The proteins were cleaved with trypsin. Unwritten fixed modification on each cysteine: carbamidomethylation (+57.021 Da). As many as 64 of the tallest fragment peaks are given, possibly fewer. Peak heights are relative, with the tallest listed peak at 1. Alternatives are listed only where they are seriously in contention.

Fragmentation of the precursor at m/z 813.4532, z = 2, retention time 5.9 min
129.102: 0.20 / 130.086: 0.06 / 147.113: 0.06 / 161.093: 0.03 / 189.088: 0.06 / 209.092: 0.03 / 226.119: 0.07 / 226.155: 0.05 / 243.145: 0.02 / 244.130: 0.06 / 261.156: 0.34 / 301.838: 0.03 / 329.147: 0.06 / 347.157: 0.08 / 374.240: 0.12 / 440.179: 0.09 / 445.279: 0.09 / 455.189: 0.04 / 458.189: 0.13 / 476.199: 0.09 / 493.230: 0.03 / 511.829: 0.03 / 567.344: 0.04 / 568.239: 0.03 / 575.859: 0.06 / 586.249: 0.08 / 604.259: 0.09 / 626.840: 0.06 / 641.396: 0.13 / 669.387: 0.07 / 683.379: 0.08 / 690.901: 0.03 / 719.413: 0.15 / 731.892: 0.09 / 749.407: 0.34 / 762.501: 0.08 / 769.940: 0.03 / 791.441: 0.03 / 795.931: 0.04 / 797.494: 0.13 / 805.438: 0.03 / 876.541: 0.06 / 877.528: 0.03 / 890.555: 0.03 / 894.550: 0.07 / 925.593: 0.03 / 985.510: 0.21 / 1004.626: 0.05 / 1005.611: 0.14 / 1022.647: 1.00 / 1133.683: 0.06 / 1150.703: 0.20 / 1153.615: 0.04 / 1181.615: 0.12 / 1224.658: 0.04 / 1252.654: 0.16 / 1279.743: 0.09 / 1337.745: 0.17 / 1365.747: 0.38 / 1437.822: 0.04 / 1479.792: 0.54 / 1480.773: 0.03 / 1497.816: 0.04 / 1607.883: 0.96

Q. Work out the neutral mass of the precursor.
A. With 1.00728 as the proton mass, (m/z − 1.00728) × 2 = 1624.892 Da.

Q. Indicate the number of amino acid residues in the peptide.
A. Its length is 15 residues.

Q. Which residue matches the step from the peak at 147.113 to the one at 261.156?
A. The interval measures 114.043 and matches asparagine (N), residue mass 114.043.

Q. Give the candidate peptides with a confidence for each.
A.
#1 STGTEQPKRPVAINK (confidence 0.99)

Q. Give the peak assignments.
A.
mz,ion
129.102,y(1)-18
130.086,y(1)-17
147.113,y(1)
161.093,a(2)
189.088,b(2)
226.119,QP internal
226.155,PK internal
243.145,y(2)-18
244.130,y(2)-17
261.156,y(2)
329.147,b(4)-18
347.157,b(4)
374.240,y(3)
445.279,y(4)
458.189,b(5)-18
476.199,b(5)
511.829,y(9)(2+)
567.344,y(10)-17(2+)
575.859,y(10)(2+)
586.249,b(6)-18
604.259,b(6)
626.840,b(12)(2+)
641.396,y(6)
683.379,b(13)(2+)
690.901,y(12)(2+)
719.413,y(13)(2+)
731.892,b(14)-17(2+)
769.940,y(14)(2+)
797.494,y(7)
925.593,y(8)
985.510,b(9)
1005.611,y(9)-17
1022.647,y(9)
1133.683,y(10)-17
1150.703,y(10)
1181.615,b(11)
1252.654,b(12)
1279.743,y(11)
1365.747,b(13)
1437.822,y(13)
1479.792,b(14)

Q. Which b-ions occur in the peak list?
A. b2, b4, b5, b6, b9, b11, b12, b13 and b14.

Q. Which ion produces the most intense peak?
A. The identity of the m/z 1022.647 peak is y(9): the last 9 residues (PKRPVAINK), charge 1+.